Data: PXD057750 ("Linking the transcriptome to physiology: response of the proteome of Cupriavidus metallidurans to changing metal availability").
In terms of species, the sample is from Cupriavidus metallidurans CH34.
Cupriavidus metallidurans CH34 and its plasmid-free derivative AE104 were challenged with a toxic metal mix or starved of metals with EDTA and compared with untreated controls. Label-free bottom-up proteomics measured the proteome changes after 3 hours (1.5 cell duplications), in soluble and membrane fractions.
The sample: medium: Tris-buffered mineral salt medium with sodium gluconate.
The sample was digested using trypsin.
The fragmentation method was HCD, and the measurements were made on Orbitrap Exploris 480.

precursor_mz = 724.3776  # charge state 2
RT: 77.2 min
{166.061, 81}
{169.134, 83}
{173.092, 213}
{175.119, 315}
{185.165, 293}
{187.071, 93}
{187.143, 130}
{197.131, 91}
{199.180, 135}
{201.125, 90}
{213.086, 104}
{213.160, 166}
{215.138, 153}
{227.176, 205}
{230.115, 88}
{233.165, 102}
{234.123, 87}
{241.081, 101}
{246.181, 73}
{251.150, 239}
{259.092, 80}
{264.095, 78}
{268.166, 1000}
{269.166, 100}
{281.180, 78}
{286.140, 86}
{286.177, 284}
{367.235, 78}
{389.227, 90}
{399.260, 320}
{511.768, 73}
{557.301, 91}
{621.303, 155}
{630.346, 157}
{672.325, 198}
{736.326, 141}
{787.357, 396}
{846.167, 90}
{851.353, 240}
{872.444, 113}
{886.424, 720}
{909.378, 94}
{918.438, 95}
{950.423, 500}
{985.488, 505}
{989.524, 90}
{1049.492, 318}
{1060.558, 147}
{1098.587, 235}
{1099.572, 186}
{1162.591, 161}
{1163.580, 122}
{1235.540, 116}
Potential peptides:
1. ATILVVDDEM(+15.99)GIR - 99%
Molecular formula: C61H106N16O22S | Mass error: +1.3 ppm | Matched intensity: 52% | Cleavages seen: 8 of 12 | From protein: Two-component system response regulator(CheY-like receiver) (Rmet_3559, Q1LHE5) | Organism: Cupriavidus metallidurans | Residues whose order the peaks leave open: A1-T2, E9-I12
Ions assigned: {"b2": 173.092, "y1": 175.119, "b3-H2O": 268.166, "b3": 286.177, "b4": 399.260, "y5-CH4SO": 557.301, "y5": 621.303, "y6": 736.326, "y7-CH4SO": 787.357, "y7": 851.353, "y8-CH4SO": 886.424, "y8": 950.423, "y9-CH4SO": 985.488, "y9": 1049.492}